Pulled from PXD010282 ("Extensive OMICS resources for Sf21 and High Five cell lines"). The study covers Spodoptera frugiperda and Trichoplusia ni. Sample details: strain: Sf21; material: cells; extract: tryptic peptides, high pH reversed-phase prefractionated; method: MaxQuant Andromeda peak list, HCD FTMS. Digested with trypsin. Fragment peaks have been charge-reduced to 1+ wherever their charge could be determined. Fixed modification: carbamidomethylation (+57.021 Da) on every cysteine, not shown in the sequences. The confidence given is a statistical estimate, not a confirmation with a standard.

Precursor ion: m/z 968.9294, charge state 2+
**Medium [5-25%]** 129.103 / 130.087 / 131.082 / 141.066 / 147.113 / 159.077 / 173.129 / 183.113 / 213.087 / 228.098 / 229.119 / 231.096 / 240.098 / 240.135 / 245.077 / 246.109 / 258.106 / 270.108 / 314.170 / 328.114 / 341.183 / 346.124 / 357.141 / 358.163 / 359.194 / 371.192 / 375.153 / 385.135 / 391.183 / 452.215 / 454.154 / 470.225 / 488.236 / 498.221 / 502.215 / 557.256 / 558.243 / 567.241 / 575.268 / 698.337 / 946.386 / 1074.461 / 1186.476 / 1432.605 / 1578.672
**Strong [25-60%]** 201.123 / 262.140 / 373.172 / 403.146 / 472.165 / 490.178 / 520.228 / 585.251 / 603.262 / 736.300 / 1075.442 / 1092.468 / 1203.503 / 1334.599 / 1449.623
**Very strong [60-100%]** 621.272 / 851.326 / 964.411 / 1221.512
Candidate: LSGTEDIEQLDDTEEDK - high, 99%
Mods: none
Mass error: +0.5 ppm
Intensity explained: 86%
Bond coverage: 14 of 16
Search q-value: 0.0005
Neutral mass: 1935.844 Da
Labelled peaks: y(1) = 147.113; y(2) = 262.140; y(3) = 391.183; y(4) = 520.228; y(5) = 621.272; y(6) = 736.300; y(7) = 851.326; y(8) = 964.411; y(9) = 1092.468; y(10) = 1221.512; y(11) = 1334.599; y(12) = 1449.623; y(13) = 1578.672; b(2) = 201.123; b(4) = 359.194; b(5) = 488.236; b(6) = 603.262; y(1)-H2O = 129.103; y(1)-NH3 = 130.087; y(3)-H2O = 373.172; y(4)-H2O = 502.215; y(9)-H2O = 1074.461; y(9)-NH3 = 1075.442; y(10)-H2O = 1203.503; y(12)-NH3 = 1432.605; b(2)-H2O = 183.113; b(3)-H2O = 240.135; b(4)-H2O = 341.183; b(5)-H2O = 470.225; b(6)-H2O = 585.251; b(7)-H2O = 698.337; a(2) = 173.129; a(6) = 575.268; internal GT-CO = 131.082; internal GT-H2O = 141.066; internal GT = 159.077; internal TE-H2O = 213.087; internal SGT-H2O = 228.098; internal DI = 229.119; internal TE = 231.096; internal EQ-H2O = 240.098; internal ED = 245.077; internal SGT = 246.109; internal EQ = 258.106; internal TED-H2O = 328.114; internal TED = 346.124; internal EDI = 358.163; internal IEQ = 371.192; internal SGTE = 375.153; internal GTED = 403.146